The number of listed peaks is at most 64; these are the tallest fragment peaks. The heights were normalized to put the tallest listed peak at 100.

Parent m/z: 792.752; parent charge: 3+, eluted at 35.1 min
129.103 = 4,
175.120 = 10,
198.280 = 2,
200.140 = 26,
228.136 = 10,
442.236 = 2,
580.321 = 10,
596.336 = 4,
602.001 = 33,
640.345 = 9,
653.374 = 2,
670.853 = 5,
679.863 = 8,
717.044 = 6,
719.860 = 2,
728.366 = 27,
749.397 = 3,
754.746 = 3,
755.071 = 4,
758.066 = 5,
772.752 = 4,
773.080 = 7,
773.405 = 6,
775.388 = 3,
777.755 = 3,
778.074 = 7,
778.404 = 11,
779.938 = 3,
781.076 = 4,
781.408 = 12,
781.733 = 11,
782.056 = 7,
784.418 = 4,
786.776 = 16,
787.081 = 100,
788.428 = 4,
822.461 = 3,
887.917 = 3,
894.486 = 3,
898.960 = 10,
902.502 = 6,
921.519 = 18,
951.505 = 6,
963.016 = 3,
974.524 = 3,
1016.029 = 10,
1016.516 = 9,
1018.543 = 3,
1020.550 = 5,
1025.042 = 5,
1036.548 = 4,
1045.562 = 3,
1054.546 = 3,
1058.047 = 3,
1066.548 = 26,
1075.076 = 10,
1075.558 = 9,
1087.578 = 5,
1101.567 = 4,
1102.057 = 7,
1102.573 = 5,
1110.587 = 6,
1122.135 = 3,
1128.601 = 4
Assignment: NLTEDEVNRLRDVIEKNYR (confidence 0.99)
PTMs: none
Chemical formula: C100H166N32O35
Share of listed intensity explained: 53%
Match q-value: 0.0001
Order not fixed by the main ion series: N1-L2, T3-D5, E6-R9, L10-R11, I14-E15, N17-Y18
Fragment matches: 787.08 = prec-NH3+++, 728.37 = b12++, 1066.55 = y17-NH3++, 200.14 = a2, 921.52 = y7, 175.12 = y1, 898.96 = b15++, 580.32 = y4, 1016.03 = y16-NH3++, 228.14 = b2, 902.50 = y14++, 951.51 = y15-NH3++, 717.04 = y17+++, 670.85 = b11++, 1036.55 = y8, 1101.57 = b18++, 1018.54 = y8-H2O, 779.94 = y12-NH3++, 822.46 = y6, 963.02 = b16++, 719.86 = b12-NH3++, 653.37 = y10++

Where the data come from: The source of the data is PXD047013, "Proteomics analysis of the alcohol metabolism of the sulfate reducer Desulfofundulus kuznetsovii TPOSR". Material from Desulfofundulus sp. TPOSR was analysed. Experimental condition: strain: TPOSR (DSM 110707); genome: GCF_011393055.1; material: cells; treatment: lactate (20 mM) as electron donor; time: mid-exponential phase. The proteins were cleaved with trypsin. Data were collected with HCD fragmentation on Orbitrap Exploris 480.